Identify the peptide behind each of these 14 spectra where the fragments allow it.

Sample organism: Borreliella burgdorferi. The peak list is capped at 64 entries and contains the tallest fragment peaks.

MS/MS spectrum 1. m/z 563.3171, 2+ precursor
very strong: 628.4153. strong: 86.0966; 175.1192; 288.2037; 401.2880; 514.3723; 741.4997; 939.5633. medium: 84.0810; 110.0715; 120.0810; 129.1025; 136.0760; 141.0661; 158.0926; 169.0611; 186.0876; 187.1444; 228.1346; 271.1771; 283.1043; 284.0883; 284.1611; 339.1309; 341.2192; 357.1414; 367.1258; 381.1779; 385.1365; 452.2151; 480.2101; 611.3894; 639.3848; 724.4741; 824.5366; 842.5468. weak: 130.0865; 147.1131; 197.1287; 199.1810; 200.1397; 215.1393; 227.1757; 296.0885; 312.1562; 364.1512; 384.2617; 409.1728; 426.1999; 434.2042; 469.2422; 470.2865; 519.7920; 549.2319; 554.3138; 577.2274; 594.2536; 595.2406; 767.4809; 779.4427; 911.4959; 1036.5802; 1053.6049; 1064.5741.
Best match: none found
Precursor neutral mass: 1124.620 Da

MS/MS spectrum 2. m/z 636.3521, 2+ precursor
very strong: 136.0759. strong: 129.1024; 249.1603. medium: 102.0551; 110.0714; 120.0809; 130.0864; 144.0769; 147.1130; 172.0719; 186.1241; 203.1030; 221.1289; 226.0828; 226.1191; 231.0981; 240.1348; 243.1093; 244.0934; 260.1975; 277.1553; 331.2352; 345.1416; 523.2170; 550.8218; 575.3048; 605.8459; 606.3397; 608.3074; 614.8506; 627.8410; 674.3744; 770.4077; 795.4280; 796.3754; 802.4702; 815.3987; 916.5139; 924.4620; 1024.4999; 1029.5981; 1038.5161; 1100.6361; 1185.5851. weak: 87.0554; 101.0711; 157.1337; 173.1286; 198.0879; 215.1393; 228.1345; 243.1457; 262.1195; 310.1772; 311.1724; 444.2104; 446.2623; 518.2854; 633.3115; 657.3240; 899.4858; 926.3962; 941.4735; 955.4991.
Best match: [Acetyl]-Q[Deamidated]ALNKVEDALK [possible, 55%]; [Acetyl]-QALNKVEDALK at M+1 [unlikely, 35%]
The 1 Da shift has two readings: isotope or deamidation.
Precursor neutral mass: 1270.690 Da
Annotation (best match):
* 129.1024 = y1-H2O
* 147.1130 = y1
* 916.5139 = y8
* 260.1975 = y2
* 627.8410 = precursor-NH3²⁺
* 130.0864 = y1-NH3
* 674.3744 = y6
* 1100.6361 = y10
* 802.4702 = y7
* 1029.5981 = y9
* 331.2352 = y3
* 575.3048 = y5
* 102.0551 = immonium E
* 550.8218 = y10²⁺
* 446.2623 = y4
* 87.0554 = immonium N
* 899.4858 = y8-NH3

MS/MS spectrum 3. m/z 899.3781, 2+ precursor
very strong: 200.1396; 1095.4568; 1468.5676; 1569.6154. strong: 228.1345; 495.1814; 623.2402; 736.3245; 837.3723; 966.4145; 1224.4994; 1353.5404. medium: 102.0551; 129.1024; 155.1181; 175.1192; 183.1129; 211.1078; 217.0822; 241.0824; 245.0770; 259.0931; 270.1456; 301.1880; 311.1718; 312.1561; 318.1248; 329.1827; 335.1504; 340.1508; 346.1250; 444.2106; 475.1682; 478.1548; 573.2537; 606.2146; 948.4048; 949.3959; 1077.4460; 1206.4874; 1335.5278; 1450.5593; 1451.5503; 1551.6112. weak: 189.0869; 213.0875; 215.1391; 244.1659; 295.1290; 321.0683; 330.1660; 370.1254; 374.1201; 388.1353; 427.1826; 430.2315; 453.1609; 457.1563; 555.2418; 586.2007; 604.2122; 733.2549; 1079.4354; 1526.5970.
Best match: NLTDEEEETLQC[Carbamidomethyl]C[Carbamidomethyl]R at M+1 [confident, 99%]
Mods: carbamidomethylation on C12 and carbamidomethylation on C13
Precursor neutral mass: 1796.742 Da (M+1 peak)
Annotation:
* 200.1396 = a2
* 1095.4568 = y8
* 1569.6154 = y12
* 1468.5676 = y11
* 1224.4994 = y9
* 966.4145 = y7
* 837.3723 = y6
* 623.2402 = y4
* 495.1814 = y3
* 228.1345 = b2
* 736.3245 = y5
* 1353.5404 = y10
* 1206.4874 = y9-H2O
* 335.1504 = y2
* 1335.5278 = y10-H2O
* 217.0822 = int TD
* 606.2146 = y4-NH3
* 312.1561 = b3-NH3
* 1077.4460 = y8-H2O
* 329.1827 = b3
* 1551.6112 = y12-H2O
* 346.1250 = int TDE
* 259.0931 = int EE
* 475.1682 = int TDEE
* 1451.5503 = y11-NH3
* 175.1192 = y1
* 211.1078 = b2-NH3
* 478.1548 = y3-NH3
* 1450.5593 = y11-H2O
* 241.0824 = int EE-H2O
* 444.2106 = b4
* 311.1718 = b3-H2O
* 949.3959 = y7-NH3
* 948.4048 = y7-H2O
* 573.2537 = b5
* 301.1880 = a3
* 245.0770 = int DE
* 318.1248 = y2-NH3
* 102.0551 = immonium E
* 215.1391 = int LT
* 189.0869 = int TD-CO
* 374.1201 = int DEE
* 555.2418 = b5-H2O
* 330.1660 = int LTD
* 370.1254 = int EEE-H2O
* 321.0683 = int C[Carbamidomethyl]C[Carbamidomethyl]
* 388.1353 = int EEE
* 427.1826 = b4-NH3

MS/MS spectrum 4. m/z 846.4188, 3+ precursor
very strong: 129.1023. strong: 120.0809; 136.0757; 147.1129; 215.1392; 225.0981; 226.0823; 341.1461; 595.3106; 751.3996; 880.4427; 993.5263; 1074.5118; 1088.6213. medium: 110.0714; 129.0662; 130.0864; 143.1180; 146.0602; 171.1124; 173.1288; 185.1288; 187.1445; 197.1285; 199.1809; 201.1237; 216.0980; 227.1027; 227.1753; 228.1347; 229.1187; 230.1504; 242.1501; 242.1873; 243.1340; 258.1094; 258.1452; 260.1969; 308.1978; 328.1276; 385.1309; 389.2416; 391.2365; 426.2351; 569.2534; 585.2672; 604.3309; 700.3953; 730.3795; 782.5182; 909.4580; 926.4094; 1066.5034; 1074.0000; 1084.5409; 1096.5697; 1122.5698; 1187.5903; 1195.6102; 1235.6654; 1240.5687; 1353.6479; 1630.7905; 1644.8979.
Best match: no reliable match
Precursor neutral mass: 2536.235 Da

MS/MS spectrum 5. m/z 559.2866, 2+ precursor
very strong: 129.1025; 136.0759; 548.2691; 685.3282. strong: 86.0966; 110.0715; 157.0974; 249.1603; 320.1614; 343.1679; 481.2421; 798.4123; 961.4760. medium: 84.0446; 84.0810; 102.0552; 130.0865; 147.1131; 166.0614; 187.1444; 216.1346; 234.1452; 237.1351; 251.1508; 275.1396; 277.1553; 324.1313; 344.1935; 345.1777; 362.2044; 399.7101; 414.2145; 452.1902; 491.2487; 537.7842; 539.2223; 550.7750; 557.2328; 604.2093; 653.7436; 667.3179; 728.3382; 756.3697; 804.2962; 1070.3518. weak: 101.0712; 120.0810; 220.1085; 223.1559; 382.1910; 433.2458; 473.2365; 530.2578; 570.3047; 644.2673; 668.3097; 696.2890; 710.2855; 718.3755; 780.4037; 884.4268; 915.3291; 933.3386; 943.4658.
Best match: [Acetyl]-IYLHGEQSK at M+1 [probable, 90%]
Mods: acetylation on the N-terminus
Precursor neutral mass: 1116.559 Da (M+1 peak)
Annotation:
* 685.3282 = y6
* 129.1025 = y1-H2O
* 548.2691 = y5
* 136.0759 = immonium Y
* 798.4123 = y7
* 343.1679 = y6²⁺
* 86.0966 = immonium L/I
* 110.0715 = immonium H
* 249.1603 = int YL-CO
* 961.4760 = y8
* 481.2421 = y8²⁺
* 147.1131 = y1
* 84.0810 = immonium K-NH3
* 130.0865 = y1-NH3
* 234.1452 = y2
* 399.7101 = y7²⁺
* 277.1553 = int YL
* 452.1902 = int HGEQ
* 667.3179 = y6-H2O
* 491.2487 = y4
* 414.2145 = int YLH
* 345.1777 = y3-NH3
* 324.1313 = int HGE
* 102.0552 = immonium E
* 251.1508 = int LH
* 84.0446 = immonium E-H2O
* 216.1346 = y2-H2O
* 362.2044 = y3
* 344.1935 = y3-H2O
* 668.3097 = y6-H2O+i
* 780.4037 = y7-H2O
* 101.0712 = immonium Q
* 530.2578 = y5-H2O
* 223.1559 = int LH-CO
* 943.4658 = y8-H2O
* 473.2365 = y4-H2O

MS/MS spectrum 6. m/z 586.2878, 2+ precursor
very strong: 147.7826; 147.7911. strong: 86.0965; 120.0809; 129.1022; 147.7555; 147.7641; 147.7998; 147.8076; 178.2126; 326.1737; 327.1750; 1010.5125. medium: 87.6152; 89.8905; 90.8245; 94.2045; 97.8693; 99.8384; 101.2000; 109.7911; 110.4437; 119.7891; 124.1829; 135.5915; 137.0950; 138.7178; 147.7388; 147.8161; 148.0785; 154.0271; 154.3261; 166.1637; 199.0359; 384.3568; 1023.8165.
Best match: no peptide assigned
Precursor neutral mass: 1170.561 Da

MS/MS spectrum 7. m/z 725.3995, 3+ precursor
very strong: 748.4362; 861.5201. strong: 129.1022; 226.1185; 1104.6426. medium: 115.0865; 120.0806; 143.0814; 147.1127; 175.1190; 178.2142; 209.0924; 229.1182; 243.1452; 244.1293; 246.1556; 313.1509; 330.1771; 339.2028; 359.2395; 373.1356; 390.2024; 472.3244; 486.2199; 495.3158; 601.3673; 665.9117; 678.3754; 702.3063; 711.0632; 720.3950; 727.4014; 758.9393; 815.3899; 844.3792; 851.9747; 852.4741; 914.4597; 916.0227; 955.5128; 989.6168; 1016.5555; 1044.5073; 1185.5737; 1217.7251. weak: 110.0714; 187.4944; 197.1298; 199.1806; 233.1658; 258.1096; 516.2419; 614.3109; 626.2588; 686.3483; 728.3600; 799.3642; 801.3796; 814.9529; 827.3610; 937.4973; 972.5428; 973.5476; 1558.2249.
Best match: [Acetyl]-VSN[Deamidated]KGEADLIDKLFEILAR [possible, 60%]; [Acetyl]-VSNKGEADLIDKLFEILAR at M+1 [unlikely, 30%]
The 1 Da shift has two readings: isotope or deamidation.
Precursor neutral mass: 2173.177 Da
Annotation (best match):
* 748.4362 = y6
* 861.5201 = y7
* 1104.6426 = y9
* 601.3673 = y5
* 989.6168 = y8
* 472.3244 = y4
* 852.4741 = y15²⁺+i
* 175.1190 = y1
* 244.1293 = int N[Deamidated]K
* 844.3792 = b8
* 1217.7251 = y10
* 851.9747 = y15²⁺
* 916.0227 = y16²⁺
* 120.0806 = immonium F
* 359.2395 = y3
* 678.3754 = y18³⁺
* 373.1356 = int GEAD
* 246.1556 = y2
* 665.9117 = y11²⁺
* 1185.5737 = b11
* 495.3158 = y8²⁺
* 229.1182 = b2
* 390.2024 = int LFE
* 758.9393 = y13²⁺
* 814.9529 = y14-NH3²⁺
* 258.1096 = int GEA

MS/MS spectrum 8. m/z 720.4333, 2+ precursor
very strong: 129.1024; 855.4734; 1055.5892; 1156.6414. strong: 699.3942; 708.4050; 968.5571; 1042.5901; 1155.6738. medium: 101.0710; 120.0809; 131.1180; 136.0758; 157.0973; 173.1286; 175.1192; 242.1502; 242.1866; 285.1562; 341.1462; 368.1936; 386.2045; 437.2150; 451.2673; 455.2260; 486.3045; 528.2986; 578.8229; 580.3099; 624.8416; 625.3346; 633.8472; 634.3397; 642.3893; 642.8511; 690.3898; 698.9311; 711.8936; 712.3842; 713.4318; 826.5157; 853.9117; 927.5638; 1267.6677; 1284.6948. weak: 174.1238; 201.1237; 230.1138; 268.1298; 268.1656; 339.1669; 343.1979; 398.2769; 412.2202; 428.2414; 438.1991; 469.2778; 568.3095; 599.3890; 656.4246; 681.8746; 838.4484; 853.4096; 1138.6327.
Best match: [Acetyl]-IKIDTLNIPITR at M+1 [probable, 90%]
Mods: acetylation on the N-terminus
Precursor neutral mass: 1438.852 Da (M+1 peak)
Annotation:
* 1042.5901 = y9
* 1155.6738 = y10
* 927.5638 = y8
* 486.3045 = y4
* 175.1192 = y1
* 642.3893 = y11²⁺
* 713.4318 = y6
* 826.5157 = y7
* 599.3890 = y5
* 469.2778 = y4-NH3

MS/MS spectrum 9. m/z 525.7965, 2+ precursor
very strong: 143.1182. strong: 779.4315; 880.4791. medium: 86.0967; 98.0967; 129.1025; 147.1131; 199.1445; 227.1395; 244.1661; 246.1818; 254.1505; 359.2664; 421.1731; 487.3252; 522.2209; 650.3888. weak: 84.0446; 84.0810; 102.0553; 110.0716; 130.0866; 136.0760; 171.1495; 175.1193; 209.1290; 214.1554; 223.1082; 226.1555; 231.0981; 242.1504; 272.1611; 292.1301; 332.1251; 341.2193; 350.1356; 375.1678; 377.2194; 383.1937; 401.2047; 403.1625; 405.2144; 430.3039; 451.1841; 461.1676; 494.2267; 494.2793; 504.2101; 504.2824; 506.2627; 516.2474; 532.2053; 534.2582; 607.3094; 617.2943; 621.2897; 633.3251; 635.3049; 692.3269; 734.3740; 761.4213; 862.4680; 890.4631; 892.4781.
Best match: [Acetyl]-KTEILNYK [confident, 98%]
Mods: acetylation on the N-terminus
Precursor neutral mass: 1049.578 Da
Annotation:
* 143.1182 = a1
* 880.4791 = y7
* 779.4315 = y6
* 650.3888 = y5
* 86.0967 = immonium L/I
* 129.1025 = y1-H2O
* 147.1131 = y1
* 244.1661 = a2
* 254.1505 = b2-H2O
* 761.4213 = y6-H2O
* 84.0810 = immonium K-NH3
* 272.1611 = b2
* 136.0760 = immonium Y
* 130.0866 = y1-NH3
* 383.1937 = b3-H2O
* 862.4680 = y7-H2O
* 231.0981 = int TE
* 401.2047 = b3
* 84.0446 = immonium E-H2O
* 341.2193 = int ILN
* 504.2824 = int ILNY
* 102.0553 = immonium E

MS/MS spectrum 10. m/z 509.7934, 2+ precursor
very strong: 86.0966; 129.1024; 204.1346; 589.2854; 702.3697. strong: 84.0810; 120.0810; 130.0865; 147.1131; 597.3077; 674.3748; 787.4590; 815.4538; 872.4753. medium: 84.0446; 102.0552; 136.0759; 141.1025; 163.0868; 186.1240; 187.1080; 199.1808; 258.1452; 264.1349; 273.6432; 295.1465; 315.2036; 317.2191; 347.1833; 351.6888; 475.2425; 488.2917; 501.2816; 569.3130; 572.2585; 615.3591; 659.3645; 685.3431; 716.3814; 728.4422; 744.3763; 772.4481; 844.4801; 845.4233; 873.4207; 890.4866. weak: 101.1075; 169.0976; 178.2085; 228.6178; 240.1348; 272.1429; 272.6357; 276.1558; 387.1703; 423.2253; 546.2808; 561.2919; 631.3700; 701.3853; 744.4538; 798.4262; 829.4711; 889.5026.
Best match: [Acetyl]-FRQ[Deamidated]NLLGK [possible, 55%]; [Acetyl]-FRQN[Deamidated]LLGK [unlikely, 30%]
Same sequence; the site is what is uncertain.
Precursor neutral mass: 1017.572 Da
Annotation (best match):
* 86.0966 = immonium L/I
* 589.2854 = b4
* 702.3697 = b5
* 204.1346 = y2
* 129.1024 = y1-H2O
* 815.4538 = b6
* 674.3748 = a5
* 787.4590 = a6
* 147.1131 = y1
* 84.0810 = immonium K-NH3
* 130.0865 = y1-NH3
* 872.4753 = b7
* 120.0810 = immonium F
* 186.1240 = y2-H2O
* 317.2191 = y3
* 501.2816 = precursor-NH3²⁺
* 295.1465 = b4²⁺
* 187.1080 = y2-NH3
* 844.4801 = a7
* 685.3431 = b5-NH3
* 475.2425 = b3
* 572.2585 = b4-NH3
* 351.6888 = b5²⁺
* 101.1075 = immonium K
* 829.4711 = y7
* 798.4262 = b6-NH3
* 561.2919 = a4

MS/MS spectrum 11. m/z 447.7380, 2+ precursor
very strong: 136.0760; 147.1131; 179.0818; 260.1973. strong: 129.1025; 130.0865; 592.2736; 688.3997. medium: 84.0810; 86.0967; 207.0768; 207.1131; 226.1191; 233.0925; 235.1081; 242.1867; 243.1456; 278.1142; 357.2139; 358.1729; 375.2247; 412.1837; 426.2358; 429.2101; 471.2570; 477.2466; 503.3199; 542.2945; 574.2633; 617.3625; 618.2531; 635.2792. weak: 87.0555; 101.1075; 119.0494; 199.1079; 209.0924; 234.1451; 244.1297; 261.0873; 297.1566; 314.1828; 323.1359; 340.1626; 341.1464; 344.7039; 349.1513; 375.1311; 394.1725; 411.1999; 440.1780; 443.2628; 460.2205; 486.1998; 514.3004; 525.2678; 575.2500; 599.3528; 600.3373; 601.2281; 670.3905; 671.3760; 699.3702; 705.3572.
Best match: [Acetyl]-YANKDIK at M+1 [probable, 90%]
Mods: acetylation on the N-terminus
Precursor neutral mass: 893.461 Da (M+1 peak)
Annotation:
* 136.0760 = immonium Y
* 260.1973 = y2
* 147.1131 = y1
* 129.1025 = y1-H2O
* 688.3997 = y6
* 130.0865 = y1-NH3
* 84.0810 = immonium K-NH3
* 429.2101 = int ANKD
* 617.3625 = y5
* 358.1729 = int NKD
* 86.0967 = immonium L/I
* 375.2247 = y3
* 243.1456 = int NK
* 503.3199 = y4
* 242.1867 = y2-H2O
* 357.2139 = y3-H2O
* 471.2570 = int NKDI
* 244.1297 = int KD
* 671.3760 = y6-NH3
* 600.3373 = y5-NH3
* 314.1828 = int ANK
* 87.0555 = immonium N
* 344.7039 = y6²⁺
* 670.3905 = y6-H2O
* 101.1075 = immonium K
* 599.3528 = y5-H2O

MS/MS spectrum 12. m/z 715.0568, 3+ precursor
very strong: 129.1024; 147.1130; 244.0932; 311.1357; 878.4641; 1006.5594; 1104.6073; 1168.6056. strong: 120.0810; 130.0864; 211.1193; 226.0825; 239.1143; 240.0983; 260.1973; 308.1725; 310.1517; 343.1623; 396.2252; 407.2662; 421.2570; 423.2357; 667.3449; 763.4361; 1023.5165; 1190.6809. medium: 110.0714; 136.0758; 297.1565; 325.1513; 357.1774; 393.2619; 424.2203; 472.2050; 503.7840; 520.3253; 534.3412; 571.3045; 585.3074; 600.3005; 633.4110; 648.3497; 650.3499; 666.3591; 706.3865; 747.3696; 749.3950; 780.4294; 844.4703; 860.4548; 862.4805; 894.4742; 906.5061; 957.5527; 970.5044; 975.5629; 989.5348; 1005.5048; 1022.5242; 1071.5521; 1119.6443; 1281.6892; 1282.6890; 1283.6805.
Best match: unassigned
Precursor neutral mass: 2142.149 Da

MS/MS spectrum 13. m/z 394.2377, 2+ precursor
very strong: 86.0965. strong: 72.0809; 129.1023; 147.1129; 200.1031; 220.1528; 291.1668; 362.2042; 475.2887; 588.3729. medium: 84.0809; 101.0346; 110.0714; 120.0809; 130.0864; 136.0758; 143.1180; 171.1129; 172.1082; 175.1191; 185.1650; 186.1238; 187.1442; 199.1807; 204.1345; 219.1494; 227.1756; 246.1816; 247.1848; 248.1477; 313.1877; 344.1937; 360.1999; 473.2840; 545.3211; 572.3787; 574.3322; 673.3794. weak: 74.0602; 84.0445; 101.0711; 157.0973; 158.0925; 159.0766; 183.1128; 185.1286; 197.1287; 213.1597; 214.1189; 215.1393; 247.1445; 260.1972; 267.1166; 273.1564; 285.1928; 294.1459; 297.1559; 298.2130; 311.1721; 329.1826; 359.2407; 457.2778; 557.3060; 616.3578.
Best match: [Acetyl]-GVIIASGK at M+1 [probable, 90%]
Mods: acetylation on the N-terminus
Precursor neutral mass: 786.461 Da (M+1 peak)
Annotation:
* 86.0965 = immonium L/I
* 72.0809 = immonium V
* 475.2887 = y5
* 362.2042 = y4
* 147.1129 = y1
* 129.1023 = y1-H2O
* 291.1668 = y3
* 588.3729 = y6
* 130.0864 = y1-NH3
* 204.1345 = y2
* 199.1807 = int II-CO
* 84.0809 = immonium K-NH3
* 227.1756 = int II
* 185.1650 = int VI-CO
* 344.1937 = y4-H2O
* 171.1129 = a2
* 186.1238 = y2-H2O
* 185.1286 = int IA
* 273.1564 = y3-H2O
* 329.1826 = int IASG
* 298.2130 = int IIA
* 457.2778 = y5-H2O
* 213.1597 = int VI
* 159.0766 = int AS

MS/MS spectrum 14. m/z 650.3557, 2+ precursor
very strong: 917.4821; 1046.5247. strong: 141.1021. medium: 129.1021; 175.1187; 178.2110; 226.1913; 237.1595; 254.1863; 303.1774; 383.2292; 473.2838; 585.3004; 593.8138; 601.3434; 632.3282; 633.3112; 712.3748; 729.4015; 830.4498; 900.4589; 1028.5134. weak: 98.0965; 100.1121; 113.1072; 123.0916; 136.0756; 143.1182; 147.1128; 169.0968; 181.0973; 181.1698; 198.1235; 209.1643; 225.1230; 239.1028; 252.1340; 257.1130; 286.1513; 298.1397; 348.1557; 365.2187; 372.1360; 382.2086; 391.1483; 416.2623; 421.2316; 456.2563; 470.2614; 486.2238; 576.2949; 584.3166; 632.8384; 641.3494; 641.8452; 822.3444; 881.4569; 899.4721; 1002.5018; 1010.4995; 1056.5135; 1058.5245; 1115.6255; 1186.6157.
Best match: unknown
Precursor neutral mass: 1298.697 Da